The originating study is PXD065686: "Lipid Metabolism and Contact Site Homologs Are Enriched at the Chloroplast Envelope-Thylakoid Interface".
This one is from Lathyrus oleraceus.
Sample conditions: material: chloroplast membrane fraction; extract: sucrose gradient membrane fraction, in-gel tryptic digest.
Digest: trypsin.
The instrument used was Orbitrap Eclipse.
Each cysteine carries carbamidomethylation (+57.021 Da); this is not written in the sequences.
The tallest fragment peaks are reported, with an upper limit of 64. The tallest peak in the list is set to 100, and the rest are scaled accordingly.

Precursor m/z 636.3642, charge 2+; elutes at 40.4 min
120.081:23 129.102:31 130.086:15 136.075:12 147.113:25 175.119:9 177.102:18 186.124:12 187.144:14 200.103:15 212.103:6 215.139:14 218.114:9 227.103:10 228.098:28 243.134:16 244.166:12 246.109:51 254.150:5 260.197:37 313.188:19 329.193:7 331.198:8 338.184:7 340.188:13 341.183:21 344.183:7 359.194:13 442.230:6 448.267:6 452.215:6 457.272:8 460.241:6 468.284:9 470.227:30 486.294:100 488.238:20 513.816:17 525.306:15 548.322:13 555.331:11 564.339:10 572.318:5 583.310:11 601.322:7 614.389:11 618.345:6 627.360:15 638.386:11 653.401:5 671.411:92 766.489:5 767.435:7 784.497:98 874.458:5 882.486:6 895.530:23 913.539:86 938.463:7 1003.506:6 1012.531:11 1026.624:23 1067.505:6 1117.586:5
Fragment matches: 129.102 -> y(1)-H2O+, 130.086 -> y(1)-NH3+, 147.113 -> y(1)+, 186.124 -> GK internal, 187.144 -> TL-CO internal, 215.139 -> TL internal, 218.114 -> a(3)+, 227.103 -> PE internal, 228.098 -> b(3)-H2O+, 243.134 -> LE internal, 246.109 -> b(3)+, 260.197 -> y(2)+, 331.198 -> a(4)+, 340.188 -> PEL internal, 341.183 -> b(4)-H2O+, 344.183 -> TLE internal, 359.194 -> b(4)+, 448.267 -> y(8)-H2O++, 457.272 -> y(8)++, 460.241 -> a(5)+, 468.284 -> y(4)-H2O+, 470.227 -> b(5)-H2O+, 486.294 -> y(4)+, 488.238 -> b(5)+, 513.816 -> y(9)++, 555.331 -> y(10)-H2O++, 564.339 -> y(10)++, 583.310 -> b(6)-H2O+, 601.322 -> b(6)+, 614.389 -> y(5)+, 627.360 -> precursor-H2O++, 653.401 -> y(6)-H2O+, 671.411 -> y(6)+, 766.489 -> y(7)-H2O+, 784.497 -> y(7)+, 895.530 -> y(8)-H2O+, 913.539 -> y(8)+, 1012.531 -> b(10)+, 1026.624 -> y(9)+
Proposed sequence: SGTLELGKPELK
Estimated probability: 99%
Runners-up: none in contention
Molecular formula: C56H98N14O19
Mass error: +0.5 ppm
Share of listed intensity explained: 80%
Bond coverage: 9 of 11
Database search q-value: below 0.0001
From protein: Variant 2 (KIW84_060966, A0A9D4W1M5)
Residues: 71-82
Precursor neutral mass: 1270.714 Da
Order taken from the database: S1-G2, P9-E10